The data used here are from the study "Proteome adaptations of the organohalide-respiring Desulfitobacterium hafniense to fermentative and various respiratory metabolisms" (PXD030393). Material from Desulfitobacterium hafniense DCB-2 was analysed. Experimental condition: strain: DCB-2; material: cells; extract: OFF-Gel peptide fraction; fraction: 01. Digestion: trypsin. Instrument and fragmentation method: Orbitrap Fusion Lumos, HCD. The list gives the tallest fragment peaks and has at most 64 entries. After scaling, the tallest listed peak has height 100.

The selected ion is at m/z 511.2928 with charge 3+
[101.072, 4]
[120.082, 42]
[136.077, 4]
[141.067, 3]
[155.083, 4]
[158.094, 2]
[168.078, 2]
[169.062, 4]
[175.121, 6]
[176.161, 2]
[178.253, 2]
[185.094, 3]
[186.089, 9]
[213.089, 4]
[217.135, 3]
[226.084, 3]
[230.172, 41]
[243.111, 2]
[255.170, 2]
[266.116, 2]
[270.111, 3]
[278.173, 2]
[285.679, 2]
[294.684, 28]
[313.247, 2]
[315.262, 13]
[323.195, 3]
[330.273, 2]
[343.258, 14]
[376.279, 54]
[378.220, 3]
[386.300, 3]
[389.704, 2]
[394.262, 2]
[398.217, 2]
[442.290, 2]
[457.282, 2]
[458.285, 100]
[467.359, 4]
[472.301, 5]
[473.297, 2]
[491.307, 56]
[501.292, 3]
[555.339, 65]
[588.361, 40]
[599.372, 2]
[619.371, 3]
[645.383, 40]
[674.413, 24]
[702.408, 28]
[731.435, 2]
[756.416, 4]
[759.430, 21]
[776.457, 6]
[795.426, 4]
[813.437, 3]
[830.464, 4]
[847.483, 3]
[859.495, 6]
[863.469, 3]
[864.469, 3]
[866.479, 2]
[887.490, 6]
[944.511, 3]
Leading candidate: (+229.16)-IDPFGQGPDK(+229.16) (0.99)
Modified residues: a TMT 6/10/11-plex tag on the N-terminus and a TMT 6/10/11-plex tag on K10
Chemical formula: C64[13C]8H112N14[15N]2O20
Precursor mass error: +7.7 ppm
Intensity explained: 88%
Backbone bonds with an ion: 9 of 9
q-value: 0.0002
Taxon: Desulfitobacterium hafniense
Observed mass: 1530.857 Da
Residues the ladder does not order: none
What each peak is: Q immonium 101.07, F immonium 120.08, internal GP 155.08, internal GQ-CO 158.09, internal DP-CO 185.09, internal GQ 186.09, internal DP 213.09, whole tag 230.17, internal GQG 243.11, internal GPD 270.11, y(3)-H2O++ 285.68, y(3)++ 294.68, a(1) 315.26, y(4)++ 323.20, b(1) 343.26, y(1) 376.28, y(5)-H2O++ 378.22, b(2) 458.29, y(2)-H2O 473.30, y(2) 491.31, b(3) 555.34, y(3) 588.36, y(4) 645.38, a(4) 674.41, b(4) 702.41, a(5) 731.44, y(5)-NH3 756.42, b(5) 759.43, y(6)-NH3 813.44, y(6) 830.46, a(6) 859.50, b(6) 887.49, b(7) 944.51